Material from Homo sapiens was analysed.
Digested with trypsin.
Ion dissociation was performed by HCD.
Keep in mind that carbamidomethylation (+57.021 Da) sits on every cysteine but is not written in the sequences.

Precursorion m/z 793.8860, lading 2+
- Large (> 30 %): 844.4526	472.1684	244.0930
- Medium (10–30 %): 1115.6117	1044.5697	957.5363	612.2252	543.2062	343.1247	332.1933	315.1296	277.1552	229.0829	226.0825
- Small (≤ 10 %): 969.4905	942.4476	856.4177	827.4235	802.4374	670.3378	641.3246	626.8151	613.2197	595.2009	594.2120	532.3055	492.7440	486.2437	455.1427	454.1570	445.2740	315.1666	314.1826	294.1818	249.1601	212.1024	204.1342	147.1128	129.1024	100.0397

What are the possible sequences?
[Acetyl]-GENEASLPNTSLQGK
Probability correct: 99%

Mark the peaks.
b1 = 100.0397, y1-H2O = 129.1024, y1 = 147.1128, y2 = 204.1342, internal PN = 212.1024, internal EN-H2O = 226.0825, b2 = 229.0829, internal EN = 244.0930, y3-H2O = 314.1826, a3 = 315.1296, y3-NH3 = 315.1666, y3 = 332.1933, b3 = 343.1247, y4 = 445.2740, b4-H2O = 454.1570, b4-NH3 = 455.1427, b4 = 472.1684, y5 = 532.3055, b5 = 543.2062, b6-H2O = 612.2252, internal PNTSLQ = 641.3246, y8-NH3 = 827.4235, y8 = 844.4526, y9 = 957.5363, y10 = 1044.5697, y11 = 1115.6117

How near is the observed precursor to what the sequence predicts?
That is an error of -0.6 ppm, since the calculated m/z is 793.8865.

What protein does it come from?
Inactive N-acetylated-alpha-linked acidic dipeptidase-like protein 2 (NAALADL2, Q58DX5), residues 2 to 16.

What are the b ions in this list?
b1, b2, b3, b4 and b5.